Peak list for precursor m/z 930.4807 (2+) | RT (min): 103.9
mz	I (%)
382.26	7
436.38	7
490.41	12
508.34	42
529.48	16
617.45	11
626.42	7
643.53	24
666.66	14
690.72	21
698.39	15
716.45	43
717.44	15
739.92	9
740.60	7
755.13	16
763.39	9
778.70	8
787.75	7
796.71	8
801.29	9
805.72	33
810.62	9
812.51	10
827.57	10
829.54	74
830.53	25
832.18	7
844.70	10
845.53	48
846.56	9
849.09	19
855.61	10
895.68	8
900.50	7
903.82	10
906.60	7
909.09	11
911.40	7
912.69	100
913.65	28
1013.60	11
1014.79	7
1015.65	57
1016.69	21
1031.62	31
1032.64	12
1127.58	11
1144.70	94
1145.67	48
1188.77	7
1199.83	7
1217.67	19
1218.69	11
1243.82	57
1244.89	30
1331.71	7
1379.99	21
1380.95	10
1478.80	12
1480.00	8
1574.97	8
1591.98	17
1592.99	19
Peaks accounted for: 382.26 y3 +INK[Label:13C(6)15N(2)]; 529.48 y4 +F; 643.53 y5 +N; 829.54 y6 +W; 1015.65 y8 +SV; 508.34 y8^2+; 1144.70 y9 +E; 1243.82 y10 +V; 1379.99 y11 +K[Label:13C(6)15N(2)]; 690.72 y11^2+; 755.13 y12^2+ +E; 805.72 y13^2+ +T; 849.09 y14^2+ +S; 617.45 b5; 716.45 b6 +V; 845.53 b7 +E; 1031.62 b9 +SV; 1217.67 b10 +W; 1331.71 b11 +N; 666.66 b11^2+; 1478.80 b12 +F; 739.92 b12^2+; 626.42 y5-NH3; 812.51 y6-NH3; 1127.58 y9-NH3; 1592.99 y13-NH3; 698.39 b6-H2O; 827.57 b7-H2O; 1013.60 b9-H2O; 1199.83 b10-H2O; 796.71 b13^2+ or y13-H2O^2+; 1591.98 b13 or y13-H2O; 717.44 b6 isotope; 830.53 y6 isotope; 846.56 b7 isotope; 1014.79 b9-H2O isotope; 1016.69 y8 isotope; 1032.64 b9 isotope; 1145.67 y9 isotope; 1218.69 b10 isotope; 1244.89 y10 isotope; 1380.95 y11 isotope
Likeliest peptide: YSTEK[Label:13C(6)15N(2)]VESVWNFINK[Label:13C(6)15N(2)], secure, 99%
Formula: C73[13C]12H126N16[15N]4O26; Calculated mass: 1858.9436 Da; Precursor error: +1.7 ppm; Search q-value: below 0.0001; Species: Staphylococcus aureus; Measured neutral mass: 1858.947 Da

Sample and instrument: Taxon: Staphylococcus aureus subsp. aureus str. Newman. Digestion: trypsin. Fragmentation = CID. Expect fragment mass errors of up to 0.5 m/z.